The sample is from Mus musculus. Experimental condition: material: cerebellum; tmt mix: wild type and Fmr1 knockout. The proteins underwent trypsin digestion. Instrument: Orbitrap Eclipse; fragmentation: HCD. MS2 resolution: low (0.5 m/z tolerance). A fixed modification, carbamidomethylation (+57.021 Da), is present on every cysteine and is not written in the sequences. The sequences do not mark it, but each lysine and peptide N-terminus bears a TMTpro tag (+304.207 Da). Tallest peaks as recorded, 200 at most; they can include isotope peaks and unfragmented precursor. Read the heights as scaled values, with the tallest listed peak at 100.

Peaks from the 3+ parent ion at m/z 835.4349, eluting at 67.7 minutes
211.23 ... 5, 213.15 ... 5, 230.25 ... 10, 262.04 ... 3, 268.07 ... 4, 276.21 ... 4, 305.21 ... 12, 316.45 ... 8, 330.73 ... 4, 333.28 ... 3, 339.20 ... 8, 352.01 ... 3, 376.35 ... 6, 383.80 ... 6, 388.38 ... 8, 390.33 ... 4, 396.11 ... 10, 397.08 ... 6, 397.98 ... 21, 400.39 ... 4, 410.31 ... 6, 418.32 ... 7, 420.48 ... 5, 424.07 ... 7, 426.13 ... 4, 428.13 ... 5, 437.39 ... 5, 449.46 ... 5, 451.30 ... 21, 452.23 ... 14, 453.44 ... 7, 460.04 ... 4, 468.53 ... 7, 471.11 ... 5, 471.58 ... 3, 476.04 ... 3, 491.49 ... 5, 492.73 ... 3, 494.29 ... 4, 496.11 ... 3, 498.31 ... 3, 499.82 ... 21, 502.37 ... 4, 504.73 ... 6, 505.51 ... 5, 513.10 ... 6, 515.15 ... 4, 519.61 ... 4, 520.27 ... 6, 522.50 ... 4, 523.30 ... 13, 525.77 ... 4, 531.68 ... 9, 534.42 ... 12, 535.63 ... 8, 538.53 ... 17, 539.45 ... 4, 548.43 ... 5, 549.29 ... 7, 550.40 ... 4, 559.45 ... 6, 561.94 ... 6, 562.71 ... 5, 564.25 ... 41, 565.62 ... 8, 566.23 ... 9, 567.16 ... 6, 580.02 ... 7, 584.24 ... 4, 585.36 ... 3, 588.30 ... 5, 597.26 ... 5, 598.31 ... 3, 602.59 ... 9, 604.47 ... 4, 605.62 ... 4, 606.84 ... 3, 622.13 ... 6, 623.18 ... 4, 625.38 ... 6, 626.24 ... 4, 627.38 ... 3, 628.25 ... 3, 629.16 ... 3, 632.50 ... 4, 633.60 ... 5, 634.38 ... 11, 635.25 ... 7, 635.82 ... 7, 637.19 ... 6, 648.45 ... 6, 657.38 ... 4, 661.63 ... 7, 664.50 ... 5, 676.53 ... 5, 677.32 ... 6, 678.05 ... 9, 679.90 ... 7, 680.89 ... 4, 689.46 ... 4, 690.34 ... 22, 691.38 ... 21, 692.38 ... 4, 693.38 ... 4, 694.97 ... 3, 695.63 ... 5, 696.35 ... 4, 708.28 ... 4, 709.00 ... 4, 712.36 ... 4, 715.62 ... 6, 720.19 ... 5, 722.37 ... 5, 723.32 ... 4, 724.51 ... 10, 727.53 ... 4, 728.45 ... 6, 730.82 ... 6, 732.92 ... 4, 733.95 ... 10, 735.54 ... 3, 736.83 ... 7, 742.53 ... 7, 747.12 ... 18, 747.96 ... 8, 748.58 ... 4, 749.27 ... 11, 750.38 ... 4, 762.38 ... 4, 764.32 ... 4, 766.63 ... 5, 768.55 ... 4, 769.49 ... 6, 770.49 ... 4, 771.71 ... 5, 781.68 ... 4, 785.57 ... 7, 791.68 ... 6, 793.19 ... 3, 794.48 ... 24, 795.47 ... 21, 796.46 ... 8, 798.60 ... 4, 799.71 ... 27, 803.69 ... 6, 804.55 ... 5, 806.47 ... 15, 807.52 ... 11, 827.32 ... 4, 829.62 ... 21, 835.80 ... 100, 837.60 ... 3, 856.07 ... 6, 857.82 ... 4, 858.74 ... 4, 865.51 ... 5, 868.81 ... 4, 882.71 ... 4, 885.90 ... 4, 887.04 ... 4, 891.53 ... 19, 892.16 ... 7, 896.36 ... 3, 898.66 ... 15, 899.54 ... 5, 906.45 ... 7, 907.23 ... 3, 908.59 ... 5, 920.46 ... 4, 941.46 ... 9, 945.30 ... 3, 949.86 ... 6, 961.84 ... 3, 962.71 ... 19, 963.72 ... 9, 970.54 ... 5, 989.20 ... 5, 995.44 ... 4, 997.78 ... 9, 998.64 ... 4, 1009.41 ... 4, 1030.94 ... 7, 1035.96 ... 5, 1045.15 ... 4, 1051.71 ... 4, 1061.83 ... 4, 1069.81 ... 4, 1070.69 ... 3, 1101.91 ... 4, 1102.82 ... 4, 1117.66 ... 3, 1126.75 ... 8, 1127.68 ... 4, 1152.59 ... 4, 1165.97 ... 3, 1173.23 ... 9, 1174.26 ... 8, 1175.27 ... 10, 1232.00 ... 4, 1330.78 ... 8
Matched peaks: 648.45 is y6+, 806.47 is y8+ +GT, 962.71 is y10+ +GV, 690.34 is y14++, 856.07 is y18++, 534.42 is b2+ +DN, 794.48 is b4+ +PY, 941.46 is b5+ +F, 1126.75 is b8+ +GAG, 1330.78 is b10+ +FG, 1165.97 is b21++, 829.62 is parent-H2O+++, 963.72 is y10+ isotope, 1127.68 is b8+ isotope
Call: DNPYFGAGFGLVGVGTALAM[Oxidation]AR
Assignment confidence: 99%
Modified residues: oxidation on M20 | Chemical formula: C107[13C]7H175N27[15N]2O32S | Share of listed intensity explained: 12% | Bonds covered: 9 of 21 | Source protein: Mitochondrial chaperone BCS1 (Bcs1l, Q9CZP5) | Stretches of unproven order: D1-N2, P3-Y4, G6-G8, F9-G10, L11-V12, G13-V14, G15-T16, A17-A21